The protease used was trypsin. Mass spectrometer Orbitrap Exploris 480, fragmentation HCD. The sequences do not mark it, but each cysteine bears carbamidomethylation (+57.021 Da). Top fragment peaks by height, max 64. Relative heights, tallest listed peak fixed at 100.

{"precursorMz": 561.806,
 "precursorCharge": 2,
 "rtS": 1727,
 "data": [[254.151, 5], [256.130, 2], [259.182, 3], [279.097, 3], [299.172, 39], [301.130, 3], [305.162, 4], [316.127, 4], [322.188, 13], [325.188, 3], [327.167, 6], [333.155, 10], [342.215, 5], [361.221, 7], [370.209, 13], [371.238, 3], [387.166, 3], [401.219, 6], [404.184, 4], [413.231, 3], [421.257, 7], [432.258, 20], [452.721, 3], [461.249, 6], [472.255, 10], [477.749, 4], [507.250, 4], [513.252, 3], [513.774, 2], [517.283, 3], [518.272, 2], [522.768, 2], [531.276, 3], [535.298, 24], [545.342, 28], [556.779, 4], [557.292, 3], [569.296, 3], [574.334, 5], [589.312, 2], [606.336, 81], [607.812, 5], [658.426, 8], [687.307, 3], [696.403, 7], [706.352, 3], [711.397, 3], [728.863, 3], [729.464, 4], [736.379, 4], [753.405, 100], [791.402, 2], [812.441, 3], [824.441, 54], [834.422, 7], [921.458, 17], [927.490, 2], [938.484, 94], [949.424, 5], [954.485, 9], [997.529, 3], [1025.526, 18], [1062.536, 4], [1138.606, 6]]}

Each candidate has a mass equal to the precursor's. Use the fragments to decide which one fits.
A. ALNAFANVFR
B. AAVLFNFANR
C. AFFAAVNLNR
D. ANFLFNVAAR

Answer: A

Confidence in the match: 0.99
Fragment assignments: 299.17 = b3; 305.16 = y2-NH3; 322.19 = y2; 333.16 = int. NAF; 342.22 = a4; 370.21 = b4; 421.26 = y3; 517.28 = b5; 518.27 = y4-NH3; 535.30 = y4; 589.31 = y5-NH3; 606.34 = y5; 736.38 = y6-NH3; 753.41 = y6; 824.44 = y7; 921.46 = y8-NH3; 938.48 = y8
Likely interfering peptide: TLRPLDEEAILASVR (3+, m/z 561.65): 361.22 = y3; 371.24 = b3; 432.26 = y4; 545.34 = y5; 658.43 = y6; 696.40 = b6; 729.46 = y7; 954.49 = b8; 1025.53 = b9; 1138.61 = b10